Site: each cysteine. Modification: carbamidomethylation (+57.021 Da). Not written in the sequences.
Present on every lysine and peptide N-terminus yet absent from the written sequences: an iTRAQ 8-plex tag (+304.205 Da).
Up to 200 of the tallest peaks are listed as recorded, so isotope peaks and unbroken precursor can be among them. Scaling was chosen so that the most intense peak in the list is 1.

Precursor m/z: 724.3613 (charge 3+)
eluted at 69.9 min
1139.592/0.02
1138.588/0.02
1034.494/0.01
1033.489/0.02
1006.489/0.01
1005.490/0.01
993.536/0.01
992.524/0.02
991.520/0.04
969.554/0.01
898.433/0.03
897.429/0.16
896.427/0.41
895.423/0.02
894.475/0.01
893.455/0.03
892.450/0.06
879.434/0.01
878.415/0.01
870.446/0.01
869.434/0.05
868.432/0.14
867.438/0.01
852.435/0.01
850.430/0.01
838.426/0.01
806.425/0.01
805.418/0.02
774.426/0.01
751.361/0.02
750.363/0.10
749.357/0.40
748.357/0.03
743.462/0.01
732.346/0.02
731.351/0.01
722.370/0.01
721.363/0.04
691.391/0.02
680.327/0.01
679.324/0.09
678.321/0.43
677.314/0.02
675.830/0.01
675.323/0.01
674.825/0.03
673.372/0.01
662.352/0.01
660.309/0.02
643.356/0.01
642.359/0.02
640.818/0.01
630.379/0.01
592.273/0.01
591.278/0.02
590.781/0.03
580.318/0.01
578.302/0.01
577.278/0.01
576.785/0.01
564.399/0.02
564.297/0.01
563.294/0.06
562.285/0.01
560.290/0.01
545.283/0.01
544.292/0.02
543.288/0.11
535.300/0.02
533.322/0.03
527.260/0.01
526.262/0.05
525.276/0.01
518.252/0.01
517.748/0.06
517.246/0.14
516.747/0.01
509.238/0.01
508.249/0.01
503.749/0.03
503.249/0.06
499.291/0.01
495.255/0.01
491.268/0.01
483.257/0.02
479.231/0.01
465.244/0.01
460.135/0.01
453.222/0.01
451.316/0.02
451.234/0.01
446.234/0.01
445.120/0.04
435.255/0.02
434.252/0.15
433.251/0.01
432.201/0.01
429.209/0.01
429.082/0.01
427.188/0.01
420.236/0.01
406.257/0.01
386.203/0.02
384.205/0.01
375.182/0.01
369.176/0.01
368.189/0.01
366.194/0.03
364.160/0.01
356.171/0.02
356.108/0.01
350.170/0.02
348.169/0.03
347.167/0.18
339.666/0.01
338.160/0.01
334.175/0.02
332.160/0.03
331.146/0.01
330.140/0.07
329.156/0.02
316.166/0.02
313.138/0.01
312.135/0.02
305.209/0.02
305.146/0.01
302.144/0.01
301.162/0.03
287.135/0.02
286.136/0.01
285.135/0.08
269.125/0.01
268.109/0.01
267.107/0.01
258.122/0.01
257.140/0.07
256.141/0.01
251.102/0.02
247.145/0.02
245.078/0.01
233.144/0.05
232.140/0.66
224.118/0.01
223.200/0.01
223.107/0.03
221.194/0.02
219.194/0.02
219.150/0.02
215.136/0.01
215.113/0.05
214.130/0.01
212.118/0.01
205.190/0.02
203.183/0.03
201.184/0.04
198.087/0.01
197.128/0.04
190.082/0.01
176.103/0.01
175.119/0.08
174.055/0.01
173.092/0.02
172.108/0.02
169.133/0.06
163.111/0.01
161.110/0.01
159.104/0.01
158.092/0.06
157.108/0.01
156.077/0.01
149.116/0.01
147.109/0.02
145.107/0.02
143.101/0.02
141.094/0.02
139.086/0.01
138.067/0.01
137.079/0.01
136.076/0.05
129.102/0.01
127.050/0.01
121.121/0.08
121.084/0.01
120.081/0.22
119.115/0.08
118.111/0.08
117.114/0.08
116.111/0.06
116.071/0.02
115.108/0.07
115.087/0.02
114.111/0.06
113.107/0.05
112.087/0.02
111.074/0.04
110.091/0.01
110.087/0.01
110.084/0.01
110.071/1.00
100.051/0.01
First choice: EEDAFHFVSYVPVN(+0.98)GR [0.99]
Mods: deamidation on N14
Formula: C92[13C]7H143N24[15N]O30
Monoisotopic mass: 2170.0638 Da
Precursor error: -0.8 ppm
Share of listed intensity explained: 80%
Protein match: Ubiquitin carboxyl-terminal hydrolase (Uchl5, A0ABK0LGX9)
Precursor neutral mass: 2170.062 Da
Order taken from the database: none
Fragment annotation:
110.071 imm(H)
112.087 imm(R-NH3)
113.107 reporter ion
114.111 reporter ion
115.108 reporter ion
116.111 reporter ion
117.114 reporter ion
118.111 reporter ion
119.115 reporter ion
121.121 reporter ion
136.076 imm(Y)
137.079 imm(Y) isotope
157.108 y1-H2O
158.092 y1-NH3
169.133 internal VP-CO
175.119 y1
197.128 internal VP
214.130 y2-H2O
215.113 y2-NH3
219.150 internal FV-CO
223.107 internal SY-CO
232.140 y2
233.144 y2 isotope
245.078 internal ED
247.145 internal FV
251.102 internal SY
257.140 internal FH-CO
285.135 internal FH
286.136 internal FH isotope
305.209 whole tag
316.166 internal FVS-H2O
329.156 y3-H2O
330.140 y3-NH3
331.146 y3-NH3 isotope
332.160 internal VSY-H2O
334.175 internal FVS
347.167 y3
348.169 y3 isotope
350.170 internal VSY
356.171 internal AFH
369.176 internal PVN(+0.98)G
384.205 internal HFV
406.257 a1
429.209 y4-NH3
432.201 internal FHF
434.252 b1
435.255 b1 isotope
446.234 y4
508.249 b6-H2O++
517.246 b6++
517.748 b6++ isotope
518.252 b6++ 2nd isotope
526.262 y5-NH3
527.260 y5-NH3 isotope
535.300 a2
543.288 y5
544.292 y5 isotope
545.283 b2-H2O
563.294 b2
564.297 b2 isotope
590.781 b7++
591.278 b7++ isotope
642.359 y6
643.356 y6 isotope
660.309 b3-H2O
674.825 b9-H2O++
675.323 b9-H2O++ isotope
675.830 b9-H2O++ 2nd isotope
678.321 b3
679.324 b3 isotope
680.327 b3 2nd isotope
721.363 a4
722.370 a4 isotope
731.351 b4-H2O
749.357 b4
750.363 b4 isotope
751.361 b4 2nd isotope
805.418 y7
806.425 y7 isotope
868.432 a5
869.434 a5 isotope
870.446 a5 2nd isotope
878.415 b5-H2O
892.450 y8
893.455 y8 isotope
896.427 b5
897.429 b5 isotope
898.433 b5 2nd isotope
991.520 y9
992.524 y9 isotope
993.536 y9 2nd isotope
1005.490 a6
1006.489 a6 isotope
1033.489 b6
1034.494 b6 isotope
1138.588 y10
1139.592 y10 isotope

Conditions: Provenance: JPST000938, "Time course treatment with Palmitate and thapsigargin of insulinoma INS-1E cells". Sampled organism(s): Rattus rattus. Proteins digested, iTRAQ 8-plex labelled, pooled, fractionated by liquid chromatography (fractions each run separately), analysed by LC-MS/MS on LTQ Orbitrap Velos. Sample details: material: INS-1E insulinoma cells; strain: INS-1E. Proteins were cut into peptides with trypsin. For these measurements the instrument was LTQ Orbitrap Velos and fragmentation was done by HCD.